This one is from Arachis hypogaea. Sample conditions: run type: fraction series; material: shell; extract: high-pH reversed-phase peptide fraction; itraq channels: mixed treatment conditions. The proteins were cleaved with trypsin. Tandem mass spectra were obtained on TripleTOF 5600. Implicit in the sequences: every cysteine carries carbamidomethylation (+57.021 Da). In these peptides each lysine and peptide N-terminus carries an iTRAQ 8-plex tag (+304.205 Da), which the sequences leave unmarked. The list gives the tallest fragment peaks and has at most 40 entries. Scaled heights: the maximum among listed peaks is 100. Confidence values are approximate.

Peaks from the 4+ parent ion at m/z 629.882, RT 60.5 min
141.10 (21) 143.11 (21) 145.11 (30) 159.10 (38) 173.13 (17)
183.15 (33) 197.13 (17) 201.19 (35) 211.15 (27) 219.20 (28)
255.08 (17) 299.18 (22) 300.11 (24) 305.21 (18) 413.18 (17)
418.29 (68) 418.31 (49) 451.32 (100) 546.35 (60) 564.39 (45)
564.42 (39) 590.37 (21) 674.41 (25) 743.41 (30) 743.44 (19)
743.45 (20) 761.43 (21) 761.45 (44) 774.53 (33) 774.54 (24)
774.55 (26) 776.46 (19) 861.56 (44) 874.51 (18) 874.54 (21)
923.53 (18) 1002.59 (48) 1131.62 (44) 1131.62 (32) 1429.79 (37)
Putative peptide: IQQSLQEIQGIISPLLK
Confidence: 0.99
Calculated mass: 2515.5199 Da; Explained intensity: 49%; Bonds covered: 12 of 16; Neutral mass: 2515.499 Da; Order not fixed by the main ion series: I8-G10, P14-L15
Ion assignments:
y1	451.32
y2	564.39
y4	774.54
y5	861.56
b1	418.29
b2	546.35
b3	674.41
b4	761.45
b5	874.54
b6	1002.59
b7	1131.62
b10	1429.79
b4-H2O	743.44
internal PL-CO	183.15
internal PL	211.15